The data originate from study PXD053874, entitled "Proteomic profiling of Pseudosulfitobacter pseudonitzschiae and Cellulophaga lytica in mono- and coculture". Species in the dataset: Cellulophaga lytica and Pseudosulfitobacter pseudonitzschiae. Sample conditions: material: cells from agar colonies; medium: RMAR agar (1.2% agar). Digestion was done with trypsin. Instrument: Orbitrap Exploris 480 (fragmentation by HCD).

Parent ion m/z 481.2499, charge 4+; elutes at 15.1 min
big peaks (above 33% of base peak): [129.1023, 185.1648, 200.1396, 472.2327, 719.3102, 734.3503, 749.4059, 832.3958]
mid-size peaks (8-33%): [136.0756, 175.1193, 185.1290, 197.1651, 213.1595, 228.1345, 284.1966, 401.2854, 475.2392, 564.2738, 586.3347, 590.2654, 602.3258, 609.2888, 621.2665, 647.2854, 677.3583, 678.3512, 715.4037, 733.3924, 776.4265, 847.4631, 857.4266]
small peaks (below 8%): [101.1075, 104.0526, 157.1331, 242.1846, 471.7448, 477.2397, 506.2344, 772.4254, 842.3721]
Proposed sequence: AKEHYAASGHDGSPIILR
Match probability: 0.45
Neutral mass: 1920.970 Da
Peaks accounted for: imm(K) = 101.1075 | imm(Y) = 136.0756 | y1 = 175.1193 | b2 = 200.1396 | y3 = 401.2854 | b13-H2O^2+ = 647.2854
Likely co-fragmented peptide: KLEDNWR [z=2] - b2 = 242.1846 | y3 = 475.2392 | y4 = 590.2654 | y5 = 719.3102 | y6 = 832.3958